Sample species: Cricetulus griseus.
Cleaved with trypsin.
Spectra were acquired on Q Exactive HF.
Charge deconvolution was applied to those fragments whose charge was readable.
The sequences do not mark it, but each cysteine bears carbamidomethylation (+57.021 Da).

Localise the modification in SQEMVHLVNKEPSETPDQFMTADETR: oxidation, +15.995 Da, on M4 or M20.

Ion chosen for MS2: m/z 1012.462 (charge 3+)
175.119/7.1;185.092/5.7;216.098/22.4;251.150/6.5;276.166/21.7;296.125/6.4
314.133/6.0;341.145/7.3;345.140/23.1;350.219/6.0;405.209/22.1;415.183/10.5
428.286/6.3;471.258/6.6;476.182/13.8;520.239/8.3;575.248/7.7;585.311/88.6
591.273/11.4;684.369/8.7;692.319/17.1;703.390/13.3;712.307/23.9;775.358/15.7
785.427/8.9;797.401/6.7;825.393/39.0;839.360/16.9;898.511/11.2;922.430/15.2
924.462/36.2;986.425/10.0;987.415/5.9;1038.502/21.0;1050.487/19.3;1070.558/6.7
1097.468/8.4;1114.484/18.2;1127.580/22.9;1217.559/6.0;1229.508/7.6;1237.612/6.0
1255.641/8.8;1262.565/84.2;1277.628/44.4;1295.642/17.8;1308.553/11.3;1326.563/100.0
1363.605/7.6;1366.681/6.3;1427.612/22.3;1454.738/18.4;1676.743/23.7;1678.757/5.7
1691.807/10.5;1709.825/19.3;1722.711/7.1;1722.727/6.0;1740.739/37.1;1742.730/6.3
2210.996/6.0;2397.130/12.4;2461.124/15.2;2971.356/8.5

The answer is M20, corresponding to SQEMVHLVNKEPSETPDQFM(+15.99)TADETR. b(7) at 825.393, y(11) at 1326.563 and y(15) at 1740.739: consistent with M20, not with M4.

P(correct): 0.99
Matched peaks: 175.119 = y(1), 276.166 = y(2), 405.209 = y(3), 520.239 = y(4), 591.273 = y(5), 692.319 = y(6), 839.360 = y(7), 986.425 = y(8), 1114.484 = y(9), 1229.508 = y(10), 1326.563 = y(11), 1427.612 = y(12), 1740.739 = y(15), 2210.996 = y(19), 2461.124 = y(21), 216.098 = b(2), 345.140 = b(3), 476.182 = b(4), 575.248 = b(5), 712.307 = b(6), 825.393 = b(7), 924.462 = b(8), 1038.502 = b(9), 1295.642 = b(11), 1709.825 = b(15), 775.358 = y(7)-CH4SO, 922.430 = y(8)-CH4SO, 1050.487 = y(9)-CH4SO, 1262.565 = y(11)-CH4SO, 1308.553 = y(11)-H2O, 1363.605 = y(12)-CH4SO, 1676.743 = y(15)-CH4SO, 1722.727 = y(15)-H2O, 2397.130 = y(21)-CH4SO, 1277.628 = b(11)-H2O, 1691.807 = b(15)-H2O, 797.401 = a(7), 185.092 = int(PS), 251.150 = int(HL), 296.125 = int(EPS-H2O), 314.133 = int(EPS), 341.145 = int(PDQ), 350.219 = int(VHL), 415.183 = int(PSET), 471.258 = int(VNKE)